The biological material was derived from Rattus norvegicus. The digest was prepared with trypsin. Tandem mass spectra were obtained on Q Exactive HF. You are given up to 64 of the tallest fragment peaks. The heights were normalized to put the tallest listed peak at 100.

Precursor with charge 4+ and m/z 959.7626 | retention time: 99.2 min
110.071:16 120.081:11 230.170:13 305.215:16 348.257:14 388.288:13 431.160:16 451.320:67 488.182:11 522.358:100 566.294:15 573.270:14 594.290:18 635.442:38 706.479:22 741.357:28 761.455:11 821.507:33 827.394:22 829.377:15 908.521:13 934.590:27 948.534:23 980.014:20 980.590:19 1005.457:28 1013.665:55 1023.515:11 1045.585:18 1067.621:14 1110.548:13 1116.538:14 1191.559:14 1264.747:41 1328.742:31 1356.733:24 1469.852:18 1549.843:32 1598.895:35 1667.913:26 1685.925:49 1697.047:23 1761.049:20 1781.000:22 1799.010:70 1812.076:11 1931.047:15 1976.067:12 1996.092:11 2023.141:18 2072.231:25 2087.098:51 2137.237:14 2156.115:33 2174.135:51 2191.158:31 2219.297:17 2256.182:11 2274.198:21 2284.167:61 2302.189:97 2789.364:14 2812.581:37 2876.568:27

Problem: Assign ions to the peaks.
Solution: y1 +K(tmtpro) = 451.32; y2 +A = 522.36; y3 +I = 635.44; y4 +A = 706.48; y5 +D = 821.51; y6 +L = 934.59; b3 +(tmtpro)-YLK(tmtpro) = 1013.67; b7 = 1469.85; b8 +E = 1598.90; b9 +S = 1685.93; b10 +L = 1799.01; b12 +C(cam)Q = 2087.10; b13 +S = 2174.14; b14 +Q = 2302.19; b19 = 2789.36; b9-H2O = 1667.91; b10-H2O = 1781.00; b13-H2O = 2156.12; b14-H2O = 2284.17; a14 = 2274.20; internal-PSMD = 431.16; internal-PSMDG = 488.18; tag ion = 305.22

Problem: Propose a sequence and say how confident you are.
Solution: (tmtpro)-YLK(tmtpro)PETEESLC(cam)QSQPSMDGILDAIAK(tmtpro) (near certain, 99%)